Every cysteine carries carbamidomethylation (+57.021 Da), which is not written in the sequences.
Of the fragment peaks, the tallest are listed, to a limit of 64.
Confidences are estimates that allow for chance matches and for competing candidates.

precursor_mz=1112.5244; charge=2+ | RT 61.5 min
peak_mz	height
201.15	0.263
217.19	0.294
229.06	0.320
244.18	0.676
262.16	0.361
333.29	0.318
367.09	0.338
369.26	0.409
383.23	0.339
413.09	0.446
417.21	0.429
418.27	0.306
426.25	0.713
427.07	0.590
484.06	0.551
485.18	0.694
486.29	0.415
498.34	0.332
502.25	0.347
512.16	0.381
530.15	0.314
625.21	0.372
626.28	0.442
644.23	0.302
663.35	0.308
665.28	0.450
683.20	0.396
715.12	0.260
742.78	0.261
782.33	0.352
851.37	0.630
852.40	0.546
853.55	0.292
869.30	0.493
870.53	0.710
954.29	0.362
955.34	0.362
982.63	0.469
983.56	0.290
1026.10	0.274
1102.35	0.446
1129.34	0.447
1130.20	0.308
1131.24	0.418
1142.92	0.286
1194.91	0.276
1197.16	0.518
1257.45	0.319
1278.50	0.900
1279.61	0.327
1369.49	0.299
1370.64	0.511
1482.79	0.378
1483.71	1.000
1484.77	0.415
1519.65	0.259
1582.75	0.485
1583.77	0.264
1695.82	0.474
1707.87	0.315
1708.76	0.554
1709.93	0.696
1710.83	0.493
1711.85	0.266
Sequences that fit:
1. EEN[Deamidated]GVLVLNDANFDNFVADK, probability 80%
2. other, probability 20%
Observed mass: 2223.034 Da
Peak annotations: 413.09 b4-H2O+, 626.28 b6-NH3+, 512.16 b5-H2O+, 1482.79 y13+, 625.21 b6-H2O+, 262.16 y2+, 333.29 y3+, 530.15 b5+, 1369.49 y12+

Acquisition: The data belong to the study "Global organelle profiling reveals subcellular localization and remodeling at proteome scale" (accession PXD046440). The study's record names Homo sapiens and Human coronavirus OC43. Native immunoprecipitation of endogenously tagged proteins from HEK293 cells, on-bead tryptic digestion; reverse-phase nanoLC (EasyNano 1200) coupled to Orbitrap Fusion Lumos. Sample details: strain: HEK293; material: cells. The sample was digested using trypsin. Recorded with HCD fragmentation (instrument: Orbitrap Fusion Lumos). Fragment m/z values are accurate only to about 0.5.